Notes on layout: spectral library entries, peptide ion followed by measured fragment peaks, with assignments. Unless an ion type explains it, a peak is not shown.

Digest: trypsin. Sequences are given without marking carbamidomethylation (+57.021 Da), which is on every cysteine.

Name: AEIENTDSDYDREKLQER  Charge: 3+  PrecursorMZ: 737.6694
(2210.996 : 100) parent, (2010.927 : 39) y16, (1897.845 : 29) y15, (1768.800 : 22) y14
(1438.691 : 9) y11, (1553.711 : 7) y12, (2139.965 : 7) y17, (1879.822 : 7) y15-H2O
(828.383 : 5) y13²⁺ isotope, (479.769 : 5) y7²⁺, (443.207 : 4) b4, (827.881 : 3) y13²⁺
(719.850 : 3) y11²⁺, (676.331 : 2) y10²⁺, (557.252 : 2) b5, (314.165 : 2) b3
(357.177 : 1) internal IEN, (711.328 : 1) y11-NH3²⁺, (696.286 : 1) b12-H2O²⁺
Probability correct: 0.99

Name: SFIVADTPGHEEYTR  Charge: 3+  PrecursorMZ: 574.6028
(1374.616 : 100) y12, (1275.553 : 73) y11, (1487.702 : 67) y13, (988.440 : 40) y8
(1204.509 : 21) y10, (1356.612 : 16) y12-H2O, (1089.477 : 13) y9, (235.104 : 9) b2
(593.757 : 8) y10-H2O²⁺, (697.311 : 7) y5, (602.760 : 7) y10²⁺, (348.184 : 7) b3
(735.356 : 6) y13-H2O²⁺, (629.275 : 6) y11-H2O²⁺, (518.294 : 3) b5, (217.092 : 3) b2-H2O
(439.225 : 3) y3, (446.201 : 2) y7²⁺, (447.251 : 2) b4, (594.244 : 2) y10-NH3²⁺
(545.594 : 1) y14³⁺, (891.397 : 1) y7, (834.371 : 1) y6, (213.156 : 1) internal IV
(490.300 : 1) a5, (568.266 : 1) y4, (387.183 : 1) internal VADT
Probability correct: 0.99

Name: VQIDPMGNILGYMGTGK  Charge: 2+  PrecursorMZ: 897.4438
(1793.882 : 100) parent, (456.240 : 34) b4, (1566.744 : 23) y15, (713.329 : 20) y7
(362.202 : 16) y4, (669.829 : 11) y13²⁺, (341.216 : 10) b3, (826.418 : 10) y8
(727.335 : 9) y14²⁺, (656.301 : 7) y6, (439.214 : 6) b4-NH3, (228.133 : 5) b2
(741.353 : 4) b7, (660.822 : 4) y13-H2O²⁺, (1110.569 : 3) y11, (661.313 : 3) y13-NH3²⁺
(324.193 : 3) b3-NH3, (1338.650 : 3) y13, (626.328 : 2) internal PMGNIL, (527.271 : 2) y10²⁺
(438.235 : 2) b4-H2O, (847.915 : 2) y16²⁺, (1224.577 : 2) y12-NH3, (939.494 : 1) y9
Probability correct: 0.99

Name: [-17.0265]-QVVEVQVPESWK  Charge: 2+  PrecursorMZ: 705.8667
(646.315 : 100) y5, (439.212 : 62) b4, (745.388 : 40) y6, (873.447 : 40) y7
(538.282 : 34) b5, (310.171 : 20) b3, (972.504 : 15) y8, (856.422 : 13) y7-NH3
(765.404 : 10) b7, (666.340 : 10) b6, (420.219 : 9) y3, (510.290 : 7) a5
(1101.563 : 6) y9, (628.302 : 5) y5-H2O, (600.806 : 5) y10²⁺, (282.181 : 5) a3
(855.426 : 4) y7-H2O, (421.212 : 4) b4-H2O, (520.276 : 3) b5-H2O, (456.242 : 3) internal VEVQ
(649.322 : 3) b6-NH3, (542.773 : 2) y9-NH3²⁺
Probability correct: 0.99